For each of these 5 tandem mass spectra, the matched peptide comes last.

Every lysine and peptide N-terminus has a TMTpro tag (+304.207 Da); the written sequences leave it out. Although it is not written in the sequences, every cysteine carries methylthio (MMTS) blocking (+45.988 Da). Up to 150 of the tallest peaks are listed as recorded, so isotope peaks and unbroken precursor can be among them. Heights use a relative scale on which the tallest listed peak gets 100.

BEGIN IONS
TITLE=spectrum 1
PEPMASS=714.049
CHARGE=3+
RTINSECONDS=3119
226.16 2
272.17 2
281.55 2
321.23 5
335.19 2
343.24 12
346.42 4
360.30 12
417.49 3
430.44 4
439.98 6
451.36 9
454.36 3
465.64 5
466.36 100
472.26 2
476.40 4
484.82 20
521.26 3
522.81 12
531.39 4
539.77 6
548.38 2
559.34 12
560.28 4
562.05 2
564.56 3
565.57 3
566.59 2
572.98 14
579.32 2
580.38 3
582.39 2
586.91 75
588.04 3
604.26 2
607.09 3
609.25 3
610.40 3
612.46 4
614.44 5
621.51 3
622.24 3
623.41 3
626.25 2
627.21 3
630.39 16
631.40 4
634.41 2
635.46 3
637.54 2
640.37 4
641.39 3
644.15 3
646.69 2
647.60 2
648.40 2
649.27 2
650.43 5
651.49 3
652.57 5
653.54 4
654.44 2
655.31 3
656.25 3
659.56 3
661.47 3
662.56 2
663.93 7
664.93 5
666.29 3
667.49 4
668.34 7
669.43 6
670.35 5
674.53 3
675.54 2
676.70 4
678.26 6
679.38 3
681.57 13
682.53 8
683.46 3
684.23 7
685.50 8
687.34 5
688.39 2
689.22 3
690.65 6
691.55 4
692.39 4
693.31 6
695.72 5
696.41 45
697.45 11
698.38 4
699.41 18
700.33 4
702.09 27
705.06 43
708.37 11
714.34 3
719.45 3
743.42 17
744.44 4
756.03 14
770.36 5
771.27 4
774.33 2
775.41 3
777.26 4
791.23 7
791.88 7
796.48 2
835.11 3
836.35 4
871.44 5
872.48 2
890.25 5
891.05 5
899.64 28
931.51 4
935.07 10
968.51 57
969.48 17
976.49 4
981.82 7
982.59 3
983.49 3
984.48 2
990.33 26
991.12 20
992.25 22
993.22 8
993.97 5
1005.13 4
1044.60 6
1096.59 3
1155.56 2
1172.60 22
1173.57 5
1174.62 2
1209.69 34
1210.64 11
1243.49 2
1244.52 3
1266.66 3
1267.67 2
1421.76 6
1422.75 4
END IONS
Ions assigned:
ion	m/z
y2	272.17
y3	343.24
b3^2+	360.30
b5^2+	466.36
y4	472.26
y9^2+	484.82
b6^2+	522.81
y5	559.34
y5 M+1	560.28
b7^2+	586.91
y6	630.39
y6 M+1	631.40
b9^2+	699.41
precursor-18^3+	708.37
b3	719.45
y7	743.42
y7 M+1	744.44
b10^2+	756.03
y8	871.44
y8 M+1	872.48
b13^2+	899.64
b5	931.51
b14^2+	935.07
y9	968.51
y9 M+1	969.48
b6	1044.60
y10	1096.59
b7	1172.60
b7 M+1	1173.57
y11	1209.69
y11 M+1	1210.64
y13	1421.76
y13 M+1	1422.75
Putative peptide: REEPDLQPQLASEAPR [very high, 99%]
Share of listed intensity explained: 47%
Backbone bonds with an ion: 11 of 15
Species: Homo sapiens
Stretches of unproven order: R1-E3, P4-D5, P15-R16

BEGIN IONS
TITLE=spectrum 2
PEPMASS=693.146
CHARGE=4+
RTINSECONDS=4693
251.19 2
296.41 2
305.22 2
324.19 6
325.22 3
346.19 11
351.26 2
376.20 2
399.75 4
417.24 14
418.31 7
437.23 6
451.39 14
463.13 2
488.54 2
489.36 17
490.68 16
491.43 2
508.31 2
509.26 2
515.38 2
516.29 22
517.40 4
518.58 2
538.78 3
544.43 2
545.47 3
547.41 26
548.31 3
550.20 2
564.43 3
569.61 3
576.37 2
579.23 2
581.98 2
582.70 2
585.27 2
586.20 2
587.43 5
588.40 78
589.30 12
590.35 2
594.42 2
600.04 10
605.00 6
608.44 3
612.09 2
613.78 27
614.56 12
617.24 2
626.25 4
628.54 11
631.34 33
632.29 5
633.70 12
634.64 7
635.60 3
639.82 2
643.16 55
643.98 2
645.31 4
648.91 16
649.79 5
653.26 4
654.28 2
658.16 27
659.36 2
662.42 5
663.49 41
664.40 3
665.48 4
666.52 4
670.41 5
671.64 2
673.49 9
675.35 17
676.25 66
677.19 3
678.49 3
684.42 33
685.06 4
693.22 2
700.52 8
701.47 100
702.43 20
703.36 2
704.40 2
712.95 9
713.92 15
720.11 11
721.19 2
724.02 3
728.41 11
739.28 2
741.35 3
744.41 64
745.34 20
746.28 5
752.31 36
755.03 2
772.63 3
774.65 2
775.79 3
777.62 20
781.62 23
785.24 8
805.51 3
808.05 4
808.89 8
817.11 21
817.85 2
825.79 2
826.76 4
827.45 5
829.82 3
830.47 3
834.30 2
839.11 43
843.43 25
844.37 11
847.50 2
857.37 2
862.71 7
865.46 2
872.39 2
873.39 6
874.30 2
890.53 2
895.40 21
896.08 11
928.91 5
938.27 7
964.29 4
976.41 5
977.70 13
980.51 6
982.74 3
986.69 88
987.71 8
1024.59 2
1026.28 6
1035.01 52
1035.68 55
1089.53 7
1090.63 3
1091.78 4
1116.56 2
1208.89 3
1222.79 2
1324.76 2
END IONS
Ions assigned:
ion	m/z
y3	346.19
y4	417.24
b2	489.36
y9^2+	490.68
y5	516.29
y5 M+1	517.40
y10^2+	547.41
b3	588.40
b3 M+1	589.30
y6	631.34
y6 M+1	632.29
b15^3+	643.16
y18^3+	658.16
y12^2+	662.42
b10^2+ or a4	673.49
b16^3+	676.25
b4	701.47
b4 M+1	702.43
y13^2+	712.95
b17^3+	713.92
b11^2+	724.02
y20^3+	728.41
y7	744.41
y7 M+1	745.34
b18^3+	752.31
y14^2+	781.62
b19^3+ or y22^3+	785.24
b20^3+ or y15-17^2+	808.89
y15^2+	817.11
b13^2+	839.11
y8	843.43
y8 M+1	844.37
b14^2+ or b6	895.40
y18-18^2+	977.70
y9	980.51
y18^2+	986.69
y19^2+	1035.01
b9	1208.89
Putative peptide: LAVLPPELAHTTELHVLDVAGNR [very high, 99%]
Share of listed intensity explained: 62%
Backbone bonds with an ion: 16 of 22
Species: Homo sapiens
Stretches of unproven order: L1-A2, P6-L8, T12-E13, G21-R23

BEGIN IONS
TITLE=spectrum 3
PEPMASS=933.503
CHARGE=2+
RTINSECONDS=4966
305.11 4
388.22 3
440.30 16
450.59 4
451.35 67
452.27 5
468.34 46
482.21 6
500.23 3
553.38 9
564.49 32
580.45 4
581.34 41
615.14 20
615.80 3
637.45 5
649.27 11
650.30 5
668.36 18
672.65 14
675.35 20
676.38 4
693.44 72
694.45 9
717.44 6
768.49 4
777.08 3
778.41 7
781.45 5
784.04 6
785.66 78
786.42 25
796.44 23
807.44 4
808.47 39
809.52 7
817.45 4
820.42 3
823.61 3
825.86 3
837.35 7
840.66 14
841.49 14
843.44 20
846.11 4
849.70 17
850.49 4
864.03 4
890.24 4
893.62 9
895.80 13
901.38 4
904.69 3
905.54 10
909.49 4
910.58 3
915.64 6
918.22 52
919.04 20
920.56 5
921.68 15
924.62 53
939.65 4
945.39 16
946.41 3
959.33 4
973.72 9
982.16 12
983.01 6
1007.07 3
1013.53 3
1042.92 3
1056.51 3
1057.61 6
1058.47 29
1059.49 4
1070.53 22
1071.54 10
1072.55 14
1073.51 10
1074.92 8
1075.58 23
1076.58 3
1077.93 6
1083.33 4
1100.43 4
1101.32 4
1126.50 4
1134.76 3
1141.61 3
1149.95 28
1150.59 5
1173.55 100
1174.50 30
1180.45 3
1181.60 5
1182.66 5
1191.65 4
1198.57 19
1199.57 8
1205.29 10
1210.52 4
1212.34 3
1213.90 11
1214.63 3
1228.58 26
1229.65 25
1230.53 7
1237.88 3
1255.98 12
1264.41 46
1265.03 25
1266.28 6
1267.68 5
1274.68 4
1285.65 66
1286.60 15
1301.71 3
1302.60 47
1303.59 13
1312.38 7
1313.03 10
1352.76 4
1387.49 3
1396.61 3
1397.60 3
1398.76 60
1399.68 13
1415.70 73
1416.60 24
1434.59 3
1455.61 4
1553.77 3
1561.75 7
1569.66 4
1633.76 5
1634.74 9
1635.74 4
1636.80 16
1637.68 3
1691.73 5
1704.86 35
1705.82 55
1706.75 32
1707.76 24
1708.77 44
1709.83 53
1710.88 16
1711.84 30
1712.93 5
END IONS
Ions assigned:
ion	m/z
a1	440.30
y1	451.35
y1 M+1	452.27
b1	468.34
a2	553.38
y2	564.49
b2	581.34
b3	668.36
y3-18	675.35
y3	693.44
y3 M+1	694.45
a4	768.49
b4-18	778.41
b4	796.44
y4	808.47
y4 M+1	809.52
y5	921.68
precursor-18^2+	924.62
b5	945.39
b5 M+1	946.41
b6	1058.47
b6 M+1	1059.49
y6	1070.53
y6 M+1	1071.54
b7	1173.55
b7 M+1	1174.50
y7-17	1181.60
y7	1198.57
y7 M+1	1199.57
y8-18	1267.68
y8	1285.65
y8 M+1	1286.60
b8	1302.60
b8 M+1	1303.59
y9	1398.76
y9 M+1	1399.68
b9	1415.70
b9 M+1	1416.60
Putative peptide: YISQCIDEIK [very high, 99%]
Share of listed intensity explained: 47%
Backbone bonds with an ion: 9 of 9
Species: Homo sapiens
Stretches of unproven order: none

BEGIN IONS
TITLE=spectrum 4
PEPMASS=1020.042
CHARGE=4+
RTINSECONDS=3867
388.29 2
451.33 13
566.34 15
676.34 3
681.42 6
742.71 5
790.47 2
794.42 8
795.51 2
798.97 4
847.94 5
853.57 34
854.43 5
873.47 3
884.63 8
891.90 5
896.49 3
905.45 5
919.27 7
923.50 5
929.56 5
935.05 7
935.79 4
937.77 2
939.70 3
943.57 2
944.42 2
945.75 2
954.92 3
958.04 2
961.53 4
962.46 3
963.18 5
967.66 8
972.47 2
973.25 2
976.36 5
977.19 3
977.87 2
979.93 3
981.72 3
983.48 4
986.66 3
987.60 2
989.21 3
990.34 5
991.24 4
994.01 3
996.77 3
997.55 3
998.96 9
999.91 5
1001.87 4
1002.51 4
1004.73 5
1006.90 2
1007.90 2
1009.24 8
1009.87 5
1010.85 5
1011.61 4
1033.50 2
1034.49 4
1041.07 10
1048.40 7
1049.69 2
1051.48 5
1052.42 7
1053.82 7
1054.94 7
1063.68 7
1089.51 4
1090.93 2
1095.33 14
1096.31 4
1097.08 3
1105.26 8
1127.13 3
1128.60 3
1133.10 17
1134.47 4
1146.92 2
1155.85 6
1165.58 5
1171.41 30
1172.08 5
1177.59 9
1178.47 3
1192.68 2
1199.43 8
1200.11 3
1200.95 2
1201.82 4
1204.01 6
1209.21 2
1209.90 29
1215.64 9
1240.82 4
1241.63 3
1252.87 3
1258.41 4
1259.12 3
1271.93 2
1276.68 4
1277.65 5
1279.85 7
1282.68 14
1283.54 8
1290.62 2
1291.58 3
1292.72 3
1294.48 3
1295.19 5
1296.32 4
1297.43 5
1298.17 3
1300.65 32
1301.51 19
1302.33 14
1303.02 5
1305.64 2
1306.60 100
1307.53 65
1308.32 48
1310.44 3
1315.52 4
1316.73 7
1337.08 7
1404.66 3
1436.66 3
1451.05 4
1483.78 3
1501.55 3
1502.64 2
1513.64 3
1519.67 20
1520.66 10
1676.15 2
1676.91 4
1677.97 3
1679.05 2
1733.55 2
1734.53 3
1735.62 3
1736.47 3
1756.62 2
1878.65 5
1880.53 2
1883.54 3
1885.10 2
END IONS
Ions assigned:
ion	m/z
y1	451.33
y2	566.34
b3	676.34
y3	681.42
b4	790.47
y4	794.42
y4 M+1	795.51
y14^3+	853.57
y10^2+	884.63
y5-18	905.45
y5	923.50
y12^2+	998.96
y6-18	1033.50
b12^2+	1041.07
b6	1048.40
y6	1051.48
b20^3+	1095.33
b13^2+	1105.26
b21^3+	1133.10
b22^3+	1171.41
b7	1177.59
b7 M+1	1178.47
b23^3+ or y23-18^3+	1209.90
y23^3+	1215.64
b8	1291.58
b8 M+1	1292.72
b9	1404.66
y7	1483.78
b10	1519.67
b10 M+1	1520.66
Putative peptide: QNENEEENLDKEQTGNLKQELDDK [very high, 99%]
Share of listed intensity explained: 29%
Backbone bonds with an ion: 18 of 23
Species: Homo sapiens
Stretches of unproven order: N2-E3, K11-E12, G15-L17

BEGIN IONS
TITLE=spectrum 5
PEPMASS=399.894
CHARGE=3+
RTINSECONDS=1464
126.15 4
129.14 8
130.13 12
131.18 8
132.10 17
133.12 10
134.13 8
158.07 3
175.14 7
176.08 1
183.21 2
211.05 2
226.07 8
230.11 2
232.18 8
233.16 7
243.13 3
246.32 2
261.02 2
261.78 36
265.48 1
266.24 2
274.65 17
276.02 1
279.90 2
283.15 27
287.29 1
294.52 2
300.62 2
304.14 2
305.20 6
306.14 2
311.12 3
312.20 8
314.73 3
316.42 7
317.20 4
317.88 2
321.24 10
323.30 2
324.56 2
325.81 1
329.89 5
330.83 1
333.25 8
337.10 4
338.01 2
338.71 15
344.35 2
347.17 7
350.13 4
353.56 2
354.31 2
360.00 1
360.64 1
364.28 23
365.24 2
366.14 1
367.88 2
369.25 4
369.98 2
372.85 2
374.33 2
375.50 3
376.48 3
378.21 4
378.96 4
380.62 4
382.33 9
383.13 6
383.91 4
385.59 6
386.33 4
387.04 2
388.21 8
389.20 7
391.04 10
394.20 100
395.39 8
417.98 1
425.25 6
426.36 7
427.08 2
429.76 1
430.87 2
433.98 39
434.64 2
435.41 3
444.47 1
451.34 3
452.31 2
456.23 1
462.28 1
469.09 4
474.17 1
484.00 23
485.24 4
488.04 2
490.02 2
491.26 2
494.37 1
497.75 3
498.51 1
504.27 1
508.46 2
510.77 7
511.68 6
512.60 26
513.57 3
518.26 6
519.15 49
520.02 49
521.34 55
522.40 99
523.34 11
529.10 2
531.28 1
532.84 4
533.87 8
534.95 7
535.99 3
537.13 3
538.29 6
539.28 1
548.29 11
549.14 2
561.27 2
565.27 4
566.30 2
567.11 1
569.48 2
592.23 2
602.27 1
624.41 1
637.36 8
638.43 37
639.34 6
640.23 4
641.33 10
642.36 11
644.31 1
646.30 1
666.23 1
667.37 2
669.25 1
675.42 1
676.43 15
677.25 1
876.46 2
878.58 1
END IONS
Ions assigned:
ion	m/z
y1	175.14
y4^2+	261.78
b2^2+	274.65
y2	312.20
b3^2+	338.71
precursor-18^3+	394.20
y3	425.25
b6^2+	512.60
y4	522.40
y4 M+1	523.34
b2	548.29
b2 M+1	549.14
b3	676.43
b3 M+1	677.25
Putative peptide: ENQPIHR [very high, 98%]
Share of listed intensity explained: 31%
Backbone bonds with an ion: 5 of 6
Species: Homo sapiens
Stretches of unproven order: E1-N2

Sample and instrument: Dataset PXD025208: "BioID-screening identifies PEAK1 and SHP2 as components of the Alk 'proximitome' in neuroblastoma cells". Species of origin: Homo sapiens. Sample conditions: strain: neuroblastoma cell line expressing inducible ALK-BirA*; material: cells; extract: streptavidin pull-down of biotinylated proteins. The protease here was trypsin. Mass spectrometer Orbitrap Fusion Lumos, fragmentation CID. Expect fragment mass errors of up to 0.5 m/z.